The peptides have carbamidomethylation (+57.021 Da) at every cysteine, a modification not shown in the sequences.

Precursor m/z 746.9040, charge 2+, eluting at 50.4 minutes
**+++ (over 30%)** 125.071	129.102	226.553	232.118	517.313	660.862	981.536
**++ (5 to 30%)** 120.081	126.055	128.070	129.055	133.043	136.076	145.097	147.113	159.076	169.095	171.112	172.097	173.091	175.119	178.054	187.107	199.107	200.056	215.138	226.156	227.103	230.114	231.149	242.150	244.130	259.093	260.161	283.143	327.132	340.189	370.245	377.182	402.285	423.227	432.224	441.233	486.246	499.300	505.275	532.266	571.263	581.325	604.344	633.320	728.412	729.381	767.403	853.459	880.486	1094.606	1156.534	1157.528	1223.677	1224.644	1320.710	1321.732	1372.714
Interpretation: ATPELTLYSDVRK
Reliability: 0.99
Chemical formula: C66H109N17O22 | Intensity explained: 39% | Organism: Fervidobacterium pennivorans | Observed mass: 1491.793 Da
Fragment matches: 517.313 -> y4 | 660.862 -> y11 2+ | 129.102 -> y1-H2O | 981.536 -> y8 | 242.150 -> a3 | 880.486 -> y7 | 1094.606 -> y9 | 767.403 -> y6 | 402.285 -> y3 | 136.076 -> Imm-Y | 499.300 -> y4-H2O | 1320.710 -> y11 | 340.189 -> PEL internal | 441.233 -> TPEL internal | 173.091 -> b2 | 1223.677 -> y10 | 604.344 -> y5 | 147.113 -> y1 | 145.097 -> a2

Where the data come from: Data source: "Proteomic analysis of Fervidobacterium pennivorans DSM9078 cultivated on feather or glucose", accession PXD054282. The material is from Fervidobacterium pennivorans DSM 9078. Sample details: strain: DSM 9078; genome: CP003260. The enzyme used for digestion was trypsin. Acquisition instrument: Orbitrap Exploris 480.